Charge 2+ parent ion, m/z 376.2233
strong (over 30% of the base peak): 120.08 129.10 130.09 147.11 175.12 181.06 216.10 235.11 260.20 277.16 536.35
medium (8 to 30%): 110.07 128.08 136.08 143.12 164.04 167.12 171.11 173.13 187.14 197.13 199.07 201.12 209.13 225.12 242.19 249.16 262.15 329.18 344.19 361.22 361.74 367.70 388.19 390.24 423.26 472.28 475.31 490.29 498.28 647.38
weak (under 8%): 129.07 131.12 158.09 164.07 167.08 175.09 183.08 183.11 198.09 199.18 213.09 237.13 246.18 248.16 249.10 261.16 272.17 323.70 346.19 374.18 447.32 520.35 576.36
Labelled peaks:
ion	m/z
y1 +K	147.11
y2 +L	260.20
y3 +Y	423.26
y4 +L	536.35
b3 +SGA	216.10
b4 +L	329.18
y1-H2O	129.10
y1-NH3	130.09
y2-H2O	242.19
y6-NH3	647.38
b3-H2O	198.09
int. LYL	390.24
imm(Y)	136.08
Matches:
1) SGALYLK | highly likely, 85%
Formula: C35H58N8O10
Theoretical neutral mass: 750.4276 Da
Explained intensity: 46%
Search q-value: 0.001
Precursor neutral mass: 750.432 Da

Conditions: The peptides result from digestion with trypsin. The instrument in this experiment was Q Exactive HF-X; ions were fragmented by HCD.